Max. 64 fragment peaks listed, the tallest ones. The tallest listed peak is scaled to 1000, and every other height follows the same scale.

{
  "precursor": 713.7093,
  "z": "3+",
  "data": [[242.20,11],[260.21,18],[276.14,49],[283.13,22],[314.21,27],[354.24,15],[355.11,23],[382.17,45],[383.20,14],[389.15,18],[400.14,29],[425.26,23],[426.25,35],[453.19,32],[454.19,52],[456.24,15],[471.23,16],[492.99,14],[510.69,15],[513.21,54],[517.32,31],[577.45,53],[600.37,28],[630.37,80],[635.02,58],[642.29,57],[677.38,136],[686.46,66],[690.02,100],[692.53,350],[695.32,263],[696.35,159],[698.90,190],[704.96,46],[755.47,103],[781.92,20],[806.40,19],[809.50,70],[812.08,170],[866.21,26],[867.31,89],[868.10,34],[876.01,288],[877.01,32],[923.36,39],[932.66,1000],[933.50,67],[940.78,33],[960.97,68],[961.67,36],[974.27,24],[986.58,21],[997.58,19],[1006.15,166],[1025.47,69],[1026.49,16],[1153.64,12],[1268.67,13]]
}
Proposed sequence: [Carbamidomethyl]-AM[Oxidation]LQLLQDKDTYSWLLK
How sure: 85%
Modified residues: carbamidomethylation on the N-terminus and oxidation on M2
Formula: C97H155N23O29S
Calculated mass: 2138.1082 Da
Cleavages seen: 11 of 16
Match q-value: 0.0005
From protein: Interferon-induced GTP-binding protein Mx1 (MX1, P20591)
Protein positions: 615-631
Precursor neutral mass: 2138.106 Da
Order not shown by the fragments: D10-T11, Y12-L15, L16-K17
What each peak is:
y6 809.50
y8 1025.47
y8++ 513.21
y9 1153.64
y9++ 577.45
y10 1268.67
y10++ 635.02
y11++ 698.90
y12++ 755.47
y13++ 812.08
y14++ 876.01
y15++ 932.66
y16++ 1006.15
b2 276.14
b4 517.32
b5 630.37
b8 986.58
b15++ 940.78
y11-H2O++ 690.02
b13-H2O++ 781.92
y14-H2O++ or y14-NH3++ 867.31
y8 iso1 1026.49

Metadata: Sample species: Homo sapiens. The sample: strain: 293T; material: cell lysate; extract: streptavidin affinity purification. The peptides result from digestion with trypsin. The data come from LTQ Orbitrap Velos. The fragment scans are low resolution (about ±0.5 m/z).